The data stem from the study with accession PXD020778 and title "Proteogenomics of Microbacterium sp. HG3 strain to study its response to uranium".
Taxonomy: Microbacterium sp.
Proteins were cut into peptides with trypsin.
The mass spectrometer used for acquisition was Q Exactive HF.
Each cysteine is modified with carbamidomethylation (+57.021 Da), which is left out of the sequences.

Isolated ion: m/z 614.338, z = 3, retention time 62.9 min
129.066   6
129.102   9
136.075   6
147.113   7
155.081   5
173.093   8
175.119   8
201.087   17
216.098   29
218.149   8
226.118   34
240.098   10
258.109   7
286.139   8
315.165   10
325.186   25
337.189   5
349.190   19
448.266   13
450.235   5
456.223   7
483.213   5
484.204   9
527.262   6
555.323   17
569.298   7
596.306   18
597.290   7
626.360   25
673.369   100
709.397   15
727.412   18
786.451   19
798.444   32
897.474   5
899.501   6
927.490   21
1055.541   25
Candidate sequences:
1) ARDVLATAEQLPQVMAK (confidence 0.99)
Modifications: none | Backbone bonds with an ion: 11 of 16 | Observed mass: 1839.992 Da | Order not shown by the fragments: A1-L5, P12-Q13
Ions assigned:
mz,ion
129.102,y(1)-H2O
147.113,y(1)
155.081,internal AT-H2O
173.093,internal AT
201.087,internal AE
218.149,y(2)
226.118,internal PQ
240.098,internal EQ-H2O
258.109,internal EQ
325.186,internal PQV
337.189,y(6)++
349.190,y(3)
448.266,y(4)
527.262,internal PQVMA
555.323,b(5)
626.360,b(6)
673.369,y(6)
709.397,b(7)-H2O
727.412,b(7)
786.451,y(7)
798.444,b(8)
897.474,y(8)-NH3
927.490,b(9)
1055.541,b(10)